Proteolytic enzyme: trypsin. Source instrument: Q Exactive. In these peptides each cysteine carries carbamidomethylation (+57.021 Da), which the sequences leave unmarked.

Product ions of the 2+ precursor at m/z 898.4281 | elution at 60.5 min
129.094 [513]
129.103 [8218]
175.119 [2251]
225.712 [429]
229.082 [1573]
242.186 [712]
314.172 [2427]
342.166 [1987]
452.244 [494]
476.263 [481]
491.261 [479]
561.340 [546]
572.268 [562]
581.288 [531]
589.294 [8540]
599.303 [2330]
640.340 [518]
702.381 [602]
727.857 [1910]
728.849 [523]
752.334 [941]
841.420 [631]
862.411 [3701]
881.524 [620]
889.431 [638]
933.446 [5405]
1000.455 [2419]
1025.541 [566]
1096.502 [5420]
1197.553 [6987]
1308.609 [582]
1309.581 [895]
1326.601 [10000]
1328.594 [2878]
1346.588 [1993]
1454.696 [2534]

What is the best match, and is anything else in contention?
(ac)-ADLKETYACIPSTER
Chance of being right: 99%
Close rivals: none

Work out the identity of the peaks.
[(175.12, "y1"), (589.29, "y5"), (702.38, "y6"), (862.41, "y7"), (933.45, "y8"), (1096.50, "y9"), (1197.55, "y10"), (1326.60, "y11"), (1454.70, "y12"), (727.86, "y12^2"), (229.08, "b2"), (342.17, "b3"), (599.30, "b5"), (572.27, "y5-NH3"), (1309.58, "y11-NH3"), (581.29, "b5-H2O"), (314.17, "a3"), (889.43, "precursor-H2O^2"), (242.19, "internal LK")]